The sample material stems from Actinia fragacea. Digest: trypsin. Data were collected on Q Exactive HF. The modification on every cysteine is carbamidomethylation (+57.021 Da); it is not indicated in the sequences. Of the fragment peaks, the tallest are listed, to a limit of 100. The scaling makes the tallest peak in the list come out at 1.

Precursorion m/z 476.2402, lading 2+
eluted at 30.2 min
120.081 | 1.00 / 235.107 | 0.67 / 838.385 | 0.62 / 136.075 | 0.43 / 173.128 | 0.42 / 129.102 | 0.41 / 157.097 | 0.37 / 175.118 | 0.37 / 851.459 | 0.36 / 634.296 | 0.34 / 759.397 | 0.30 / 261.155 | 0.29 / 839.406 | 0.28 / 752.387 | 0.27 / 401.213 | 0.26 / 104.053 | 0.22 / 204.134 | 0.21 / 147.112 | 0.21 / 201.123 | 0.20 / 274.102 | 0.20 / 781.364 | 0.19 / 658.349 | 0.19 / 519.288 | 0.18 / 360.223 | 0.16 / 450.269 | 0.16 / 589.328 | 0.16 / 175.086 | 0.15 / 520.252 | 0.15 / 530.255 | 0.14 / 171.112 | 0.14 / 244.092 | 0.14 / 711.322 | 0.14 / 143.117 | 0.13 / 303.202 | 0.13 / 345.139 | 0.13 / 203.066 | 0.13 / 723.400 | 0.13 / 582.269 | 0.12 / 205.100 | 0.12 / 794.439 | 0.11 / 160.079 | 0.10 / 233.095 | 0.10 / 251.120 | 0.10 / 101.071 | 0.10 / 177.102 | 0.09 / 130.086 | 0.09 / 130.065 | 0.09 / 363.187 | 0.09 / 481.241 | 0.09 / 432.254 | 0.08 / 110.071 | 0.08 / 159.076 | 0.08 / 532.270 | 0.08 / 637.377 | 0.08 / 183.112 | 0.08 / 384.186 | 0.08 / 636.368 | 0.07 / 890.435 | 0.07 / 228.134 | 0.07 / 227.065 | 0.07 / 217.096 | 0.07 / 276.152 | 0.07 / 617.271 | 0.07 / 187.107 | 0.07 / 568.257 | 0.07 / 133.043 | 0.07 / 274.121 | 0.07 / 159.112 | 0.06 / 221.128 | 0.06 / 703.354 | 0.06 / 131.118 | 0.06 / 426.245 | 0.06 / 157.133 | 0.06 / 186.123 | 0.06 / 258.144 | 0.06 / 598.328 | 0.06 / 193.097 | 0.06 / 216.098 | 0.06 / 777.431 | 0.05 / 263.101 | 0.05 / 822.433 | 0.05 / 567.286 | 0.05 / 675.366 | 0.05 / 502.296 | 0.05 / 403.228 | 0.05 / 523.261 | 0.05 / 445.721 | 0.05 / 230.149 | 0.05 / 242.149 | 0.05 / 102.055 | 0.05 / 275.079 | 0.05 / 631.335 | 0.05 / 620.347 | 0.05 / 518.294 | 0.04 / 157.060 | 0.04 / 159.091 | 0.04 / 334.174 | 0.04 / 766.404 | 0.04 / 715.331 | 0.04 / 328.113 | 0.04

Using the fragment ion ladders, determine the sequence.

The precursor, m/z 476.2402 with charge state 2+, has neutral mass 950.466 Da.

The y-ion series, read from the C-terminus, with a start of 19.018 (water plus a proton):
y1 147.112: +128.094 = K
y2 204.134: +57.022 = G
y3 261.155: +57.021 = G
y4 360.223: +99.068 = V
y5 520.252: +160.029 = C(+57.02)
y6 634.296: +114.044 = N
y7 781.364: +147.068 = F
y8 838.385: +57.021 = G
The whole peptide (MH+) lies 113.09 above the last y ion, matching L/I

The sequence assigned to this spectrum is LGFNCVGGK, and its computed mass is 950.464 Da. These steps cannot tell L from I.

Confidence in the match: near certain
Fragment assignments: {"120.081": "immonium F", "129.102": "y1-H2O", "130.086": "y1-NH3", "133.043": "immonium C(cam)", "143.117": "a2", "147.112": "y1", "171.112": "b2", "186.123": "y2-H2O", "187.107": "y2-NH3", "204.134": "y2", "261.155": "y3", "360.223": "y4", "520.252": "y5", "617.271": "y6-NH3", "634.296": "y6", "781.364": "y7", "838.385": "y8"}
Probable co-eluting peptide: VGASSVFVGK (2+), giving b2 157.097, b3 228.134, y3 303.202, y4 450.269, y6 636.368, y7 723.400, y8 794.439, y9 851.459